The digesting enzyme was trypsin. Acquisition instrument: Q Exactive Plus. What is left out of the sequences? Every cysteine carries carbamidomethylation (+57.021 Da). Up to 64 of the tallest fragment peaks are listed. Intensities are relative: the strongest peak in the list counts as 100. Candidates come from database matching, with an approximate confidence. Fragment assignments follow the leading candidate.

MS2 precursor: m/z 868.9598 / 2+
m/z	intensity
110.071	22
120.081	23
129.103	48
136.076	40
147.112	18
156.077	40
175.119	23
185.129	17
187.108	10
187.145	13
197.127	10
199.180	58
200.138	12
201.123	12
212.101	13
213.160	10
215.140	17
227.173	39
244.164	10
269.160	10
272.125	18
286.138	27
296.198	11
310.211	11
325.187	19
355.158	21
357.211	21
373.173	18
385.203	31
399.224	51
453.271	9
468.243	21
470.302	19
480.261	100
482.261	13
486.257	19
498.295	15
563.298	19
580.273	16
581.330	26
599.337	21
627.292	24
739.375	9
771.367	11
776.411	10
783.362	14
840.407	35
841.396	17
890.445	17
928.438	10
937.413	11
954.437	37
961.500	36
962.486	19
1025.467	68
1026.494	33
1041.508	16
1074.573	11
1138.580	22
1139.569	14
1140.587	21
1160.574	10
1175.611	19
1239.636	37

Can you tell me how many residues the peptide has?
It contains 17 residues.

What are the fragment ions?
156.077 = y_1 | 269.160 = y_2 | 480.261 = y_4 | 627.292 = y_5 | 840.407 = y_8 | 954.437 = y_9 | 1025.467 = y_10 | 1138.580 = y_11 | 1239.636 = y_12 | 227.173 = b_2 | 399.224 = b_4 | 498.295 = b_5 | 599.337 = b_6 | 563.298 = y_5-CH4SO | 776.411 = y_8-CH4SO | 890.445 = y_9-CH4SO | 937.413 = y_9-NH3 | 1074.573 = y_11-CH4SO | 1175.611 = y_12-CH4SO | 581.330 = b_6-H2O | 199.180 = a_2 | 185.129 = int IA | 187.145 = int TI-CO | 197.127 = int TI-H2O | 201.123 = int VT | 215.140 = int TI | 272.125 = int GDV | 286.138 = int LGD | 325.187 = int PNI | 373.173 = int GDVT | 110.071 = imm. H

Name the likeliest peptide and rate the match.
LLGDVTIANGGVM[+15.9949]PNIH
Chance of being right: 0.99

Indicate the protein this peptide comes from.
Histone H2A.6 (RAT5, Q9LD28), residues 98 to 114 (not unique: other genes encoding it, 3).

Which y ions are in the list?
y1, y2, y4, y5, y8, y9, y10, y11 and y12.

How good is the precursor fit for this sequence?
The deviation from the calculated m/z of 868.9536 is +7.1 ppm.